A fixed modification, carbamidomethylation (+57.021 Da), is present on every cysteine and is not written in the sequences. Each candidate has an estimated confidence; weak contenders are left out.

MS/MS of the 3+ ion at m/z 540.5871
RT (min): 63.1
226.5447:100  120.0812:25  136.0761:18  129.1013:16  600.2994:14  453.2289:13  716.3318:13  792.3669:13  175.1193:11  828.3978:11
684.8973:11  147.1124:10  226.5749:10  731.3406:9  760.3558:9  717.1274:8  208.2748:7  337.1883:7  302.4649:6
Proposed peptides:
#1 TSFRNEGPMFMFR, 99%
Modified residues: none; Mass error: +0.6 ppm; Share of listed intensity explained: 35%; Backbone bonds with an ion: 6 of 12; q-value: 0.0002; Neutral mass: 1618.739 Da
Fragment matches: 120.0812 [immonium F] | 175.1193 [y1] | 453.2289 [y3] | 600.2994 [y4] | 716.3318 [y11²⁺] | 731.3406 [y5] | 792.3669 [b7] | 828.3978 [y6]

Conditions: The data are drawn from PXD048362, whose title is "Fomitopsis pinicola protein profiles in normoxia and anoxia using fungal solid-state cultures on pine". This sample is of Fomitopsis pinicola origin. Proteins were proteolysed with trypsin. MS instrument: Orbitrap Exploris 480.